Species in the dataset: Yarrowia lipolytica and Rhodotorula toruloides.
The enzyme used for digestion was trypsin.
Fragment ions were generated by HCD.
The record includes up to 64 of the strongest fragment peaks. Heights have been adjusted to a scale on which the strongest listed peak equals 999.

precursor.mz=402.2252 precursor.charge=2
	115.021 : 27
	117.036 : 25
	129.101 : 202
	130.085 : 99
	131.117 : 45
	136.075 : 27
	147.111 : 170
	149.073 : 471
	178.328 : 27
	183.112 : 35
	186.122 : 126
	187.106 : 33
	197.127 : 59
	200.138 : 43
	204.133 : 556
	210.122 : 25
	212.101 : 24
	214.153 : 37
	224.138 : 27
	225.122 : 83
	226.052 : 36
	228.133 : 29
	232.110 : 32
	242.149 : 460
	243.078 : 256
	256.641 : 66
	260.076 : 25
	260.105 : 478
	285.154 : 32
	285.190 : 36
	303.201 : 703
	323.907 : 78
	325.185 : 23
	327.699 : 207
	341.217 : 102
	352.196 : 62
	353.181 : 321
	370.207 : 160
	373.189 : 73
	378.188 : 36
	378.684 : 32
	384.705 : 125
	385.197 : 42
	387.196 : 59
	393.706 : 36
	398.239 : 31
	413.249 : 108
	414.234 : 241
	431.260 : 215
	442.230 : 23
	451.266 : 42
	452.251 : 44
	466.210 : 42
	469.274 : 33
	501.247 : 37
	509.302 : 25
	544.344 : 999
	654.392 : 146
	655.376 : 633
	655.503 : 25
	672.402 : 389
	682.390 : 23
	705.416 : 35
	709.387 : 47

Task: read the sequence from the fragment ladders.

The 2+ precursor at m/z 402.2252 corresponds to a neutral mass of 802.436 Da.

y series | from C-terminus | start H2O + H+ (19.018):
y1 147.111: +128.093 = K
y2 204.133: +57.022 = G
y3 303.201: +99.068 = V
y4 431.260: +128.059 = Q
y5 544.344: +113.084 = L/I
y6 672.402: +128.058 = Q
From the end of the y ladder to the whole peptide (MH+): 131.04 = M

The b ions, taken from the N-terminus, build up from a proton (1.007):
b2 260.105: +259.098 = maybe M + Q; order not shown
b3 373.189: +113.084 = L/I
b4 501.247: +128.058 = Q
From the last b ion to the whole peptide (MH+, less water): 284.19 = maybe K + R; order not shown

MQLQVGK matches; calculated mass 802.437 Da. Caveat: nothing in these steps tells L from I.

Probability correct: 99%
Fragment assignments:
- y1, 147.111
- y2, 204.133
- y3, 303.201
- y4, 431.260
- y5, 544.344
- y6, 672.402
- b2, 260.105
- b3, 373.189
- b4, 501.247
- y1-H2O, 129.101
- y1-NH3, 130.085
- y2-H2O, 186.122
- y2-NH3, 187.106
- y3-H2O, 285.190
- y4-H2O, 413.249
- y4-NH3, 414.234
- y6-NH3, 655.376
- b2-NH3, 243.078
- a2, 232.110
- int QV-CO, 200.138
- int QL-CO, 214.153
- int QV, 228.133
- int QL, 242.149
- int QVG, 285.154
- int LQV, 341.217
- int QLQ, 370.207
- int LQVG, 398.239
- int QLQV, 469.274